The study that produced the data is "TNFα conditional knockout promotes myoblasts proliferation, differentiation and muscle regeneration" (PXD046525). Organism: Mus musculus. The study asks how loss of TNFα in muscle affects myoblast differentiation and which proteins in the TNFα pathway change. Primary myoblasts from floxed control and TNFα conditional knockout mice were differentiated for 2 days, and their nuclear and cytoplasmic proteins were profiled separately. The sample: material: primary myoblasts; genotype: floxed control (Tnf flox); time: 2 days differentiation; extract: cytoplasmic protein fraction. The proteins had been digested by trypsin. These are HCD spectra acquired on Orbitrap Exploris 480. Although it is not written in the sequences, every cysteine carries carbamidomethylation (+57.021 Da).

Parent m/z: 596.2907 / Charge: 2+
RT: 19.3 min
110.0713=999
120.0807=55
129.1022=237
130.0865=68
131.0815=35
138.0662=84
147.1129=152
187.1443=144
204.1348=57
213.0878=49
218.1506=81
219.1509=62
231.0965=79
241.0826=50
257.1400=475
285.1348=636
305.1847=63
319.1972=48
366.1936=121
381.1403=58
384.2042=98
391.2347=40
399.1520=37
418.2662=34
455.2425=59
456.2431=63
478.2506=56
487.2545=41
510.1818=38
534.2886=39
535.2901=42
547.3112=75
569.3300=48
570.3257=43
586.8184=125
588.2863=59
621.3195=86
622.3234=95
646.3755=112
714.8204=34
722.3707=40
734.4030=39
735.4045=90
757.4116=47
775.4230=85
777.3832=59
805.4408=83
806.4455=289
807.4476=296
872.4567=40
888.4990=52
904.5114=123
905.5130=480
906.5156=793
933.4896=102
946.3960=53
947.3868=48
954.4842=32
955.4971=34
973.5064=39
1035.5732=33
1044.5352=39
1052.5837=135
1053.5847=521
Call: EEGTEVELTGK
Conf.: probable, 90%
Chemical formula: C49H82N12O22
Precursor error: +0.2 ppm
Explained intensity: 15%
Cleavages seen: 8 of 10
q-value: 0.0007
Observed mass: 1190.567 Da
Specificity: one end was not made by the enzyme
Matched peaks: {"129.1022": "y1-H2O+", "130.0865": "y1-NH3+", "147.1129": "y1+", "204.1348": "y2+", "231.0965": "a2+", "241.0826": "b2-H2O+", "305.1847": "y3+", "399.1520": "b4-H2O+", "418.2662": "y4+", "547.3112": "y5+", "646.3755": "y6+", "757.4116": "y7-H2O+", "775.4230": "y7+", "933.4896": "y9+", "1044.5352": "y10-H2O+"}